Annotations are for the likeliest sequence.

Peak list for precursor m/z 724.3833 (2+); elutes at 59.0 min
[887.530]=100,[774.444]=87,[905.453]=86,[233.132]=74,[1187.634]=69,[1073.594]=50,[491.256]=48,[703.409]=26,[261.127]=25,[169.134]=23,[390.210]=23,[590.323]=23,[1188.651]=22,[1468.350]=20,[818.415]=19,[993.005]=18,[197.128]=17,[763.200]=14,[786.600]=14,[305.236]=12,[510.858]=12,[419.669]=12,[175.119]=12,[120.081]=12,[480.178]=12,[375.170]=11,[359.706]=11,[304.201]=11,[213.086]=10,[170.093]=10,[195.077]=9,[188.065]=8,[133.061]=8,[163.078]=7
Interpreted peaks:
175.119 → y1
390.210 → y4
491.256 → y5
590.323 → y6
703.409 → y7
774.444 → y8
887.530 → y9
1073.594 → y11
1187.634 → y12
261.127 → b2
375.170 → b3
197.128 → b2-CH4SO
233.132 → a2
First choice: M[+15.9949]LNGEIALVTGASR
P(correct): 99%
Not ruled out: none close
Modified residues: oxidation on M1
Theoretical neutral mass: 1446.7501 Da
Matched intensity: 62%
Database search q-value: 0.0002
Protein match: 3-oxoacyl-[acyl-carrier-protein] reductase (fabG, A0A2K8U9Q6)
Location: 1-14
Taxon: Candidatus Thiodictyon
Neutral mass: 1446.752 Da
Residues whose order the peaks leave open: M1-L2, G4-E5, G11-S13

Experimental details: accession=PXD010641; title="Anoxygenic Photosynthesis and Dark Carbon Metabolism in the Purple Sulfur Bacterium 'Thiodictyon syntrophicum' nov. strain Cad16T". organism=Candidatus Thiodictyon syntrophicum str. Cad16. Sample details: strain: Cad16T; genome: GCA_002813775.1; material: cells from in situ dialysis bag culture; medium: autotrophic Pfennig's medium II; setting: Lake Cadagno chemocline, in situ. Digestion: trypsin. Spectra from Q Exactive, fragmentation method HCD.